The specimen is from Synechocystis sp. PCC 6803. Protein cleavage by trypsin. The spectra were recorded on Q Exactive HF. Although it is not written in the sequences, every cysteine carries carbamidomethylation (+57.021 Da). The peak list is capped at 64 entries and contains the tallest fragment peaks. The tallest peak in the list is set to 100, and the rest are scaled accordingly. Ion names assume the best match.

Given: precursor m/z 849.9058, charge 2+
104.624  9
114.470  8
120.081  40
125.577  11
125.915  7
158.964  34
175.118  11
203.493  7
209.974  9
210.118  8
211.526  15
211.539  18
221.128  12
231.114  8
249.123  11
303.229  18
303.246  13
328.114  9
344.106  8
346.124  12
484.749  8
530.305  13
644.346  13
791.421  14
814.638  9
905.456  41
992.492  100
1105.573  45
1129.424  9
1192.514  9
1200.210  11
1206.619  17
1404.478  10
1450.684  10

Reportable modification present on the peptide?
No, there is none to report.

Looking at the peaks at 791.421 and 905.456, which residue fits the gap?
Spacing 114.035 -> asparagine (N), residue mass 114.043.

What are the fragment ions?
175.118 y(1), 530.305 y(4), 644.346 y(5), 791.421 y(6), 905.456 y(7), 992.492 y(8), 1105.573 y(9), 1206.619 y(10), 1450.684 y(12), 249.123 b(2), 231.114 b(2)-H2O, 221.128 a(2), 328.114 int. TDE-H2O, 346.124 int. TDE, 120.081 imm. F

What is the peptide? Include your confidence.
FTDETLSNFNNQLR
Confidence: 99%

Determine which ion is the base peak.
m/z 992.492 is due to y(8), that is, the last 8 residues (SNFNNQLR), charge 1+.